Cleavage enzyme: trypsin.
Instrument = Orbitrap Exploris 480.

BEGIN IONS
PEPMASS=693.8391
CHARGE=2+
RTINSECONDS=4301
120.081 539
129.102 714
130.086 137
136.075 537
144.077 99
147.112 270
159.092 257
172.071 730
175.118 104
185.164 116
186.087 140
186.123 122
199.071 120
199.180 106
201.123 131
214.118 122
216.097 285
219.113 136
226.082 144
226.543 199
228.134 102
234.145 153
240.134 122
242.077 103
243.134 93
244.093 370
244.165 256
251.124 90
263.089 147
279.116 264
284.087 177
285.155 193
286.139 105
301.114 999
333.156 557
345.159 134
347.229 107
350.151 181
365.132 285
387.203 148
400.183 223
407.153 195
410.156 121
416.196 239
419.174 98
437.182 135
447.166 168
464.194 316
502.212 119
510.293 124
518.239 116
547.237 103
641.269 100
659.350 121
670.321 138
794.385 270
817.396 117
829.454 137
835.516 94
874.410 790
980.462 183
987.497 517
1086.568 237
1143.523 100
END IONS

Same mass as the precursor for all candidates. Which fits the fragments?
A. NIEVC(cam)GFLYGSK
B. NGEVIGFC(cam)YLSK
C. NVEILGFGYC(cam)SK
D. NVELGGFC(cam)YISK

Answer: B
Matched b and y ions by option: 3 for A, 12 for B, 3 for C and 8 for D.

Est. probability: 99%
Fragment ions:
mz,ion
120.081,imm F
129.102,y1-H2O
130.086,y1-NH3
136.075,imm Y
144.077,a2
147.112,y1
172.071,b2
201.123,LS internal
234.145,y2
284.087,b3-NH3
286.139,GEV internal
301.114,b3
347.229,y3
400.183,b4
437.182,C(cam)YL internal
510.293,y4
670.321,y5
817.396,y6
874.410,y7
987.497,y8
1086.568,y9
Likely interfering peptide: NEYWSYNWPK (2+), giving b2 244.093, y2 244.165, b3 407.153, y6 794.385, y7 980.462, y8 1143.523